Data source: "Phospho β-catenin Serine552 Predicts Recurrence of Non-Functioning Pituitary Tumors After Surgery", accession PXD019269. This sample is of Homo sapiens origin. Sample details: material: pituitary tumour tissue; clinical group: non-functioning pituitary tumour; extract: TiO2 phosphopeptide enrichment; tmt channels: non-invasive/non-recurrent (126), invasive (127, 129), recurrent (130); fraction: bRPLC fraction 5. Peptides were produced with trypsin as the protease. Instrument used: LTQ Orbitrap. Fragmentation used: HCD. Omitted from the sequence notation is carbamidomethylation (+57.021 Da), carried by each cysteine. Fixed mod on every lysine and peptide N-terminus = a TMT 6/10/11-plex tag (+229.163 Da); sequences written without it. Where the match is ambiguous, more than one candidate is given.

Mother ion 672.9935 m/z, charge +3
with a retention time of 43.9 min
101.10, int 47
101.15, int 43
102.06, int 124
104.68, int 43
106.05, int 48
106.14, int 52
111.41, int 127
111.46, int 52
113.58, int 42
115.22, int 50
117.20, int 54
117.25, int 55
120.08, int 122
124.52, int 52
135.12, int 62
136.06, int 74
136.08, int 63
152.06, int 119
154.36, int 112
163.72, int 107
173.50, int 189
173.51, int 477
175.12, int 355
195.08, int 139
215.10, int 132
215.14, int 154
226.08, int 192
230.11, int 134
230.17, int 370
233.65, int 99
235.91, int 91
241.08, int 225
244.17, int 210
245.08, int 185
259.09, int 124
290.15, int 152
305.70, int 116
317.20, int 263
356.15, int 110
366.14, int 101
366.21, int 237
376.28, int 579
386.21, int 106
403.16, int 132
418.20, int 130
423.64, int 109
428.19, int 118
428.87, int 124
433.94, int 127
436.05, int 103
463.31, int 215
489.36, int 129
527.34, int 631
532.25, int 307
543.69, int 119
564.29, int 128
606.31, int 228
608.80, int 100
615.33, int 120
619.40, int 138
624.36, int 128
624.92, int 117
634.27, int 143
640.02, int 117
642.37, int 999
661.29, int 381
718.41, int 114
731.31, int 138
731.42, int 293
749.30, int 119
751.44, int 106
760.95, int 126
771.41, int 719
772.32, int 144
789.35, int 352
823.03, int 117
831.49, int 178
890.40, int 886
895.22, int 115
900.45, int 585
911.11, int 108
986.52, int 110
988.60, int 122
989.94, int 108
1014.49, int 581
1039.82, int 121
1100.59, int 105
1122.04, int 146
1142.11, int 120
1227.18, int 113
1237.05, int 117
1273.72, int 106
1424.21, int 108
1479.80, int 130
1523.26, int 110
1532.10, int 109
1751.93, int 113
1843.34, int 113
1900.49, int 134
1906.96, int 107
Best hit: SPLDEENLTQENQDR
How sure: 99%
Other possibilities: none close
Calculated mass: 2015.9599 Da; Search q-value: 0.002; Order not shown by the fragments: P2-L3
Peaks accounted for: 642.37: b4, 890.40: y7, 771.41: b5, 527.34: b3, 900.45: b6, 1014.49: b7, 661.29: y5, 230.17: intact tag, 175.12: y1, 789.35: y6, 532.25: y4, 317.20: b1, 290.15: y2, 772.32: y6-17, 418.20: y3, 624.36: b4-18, 102.06: imm. E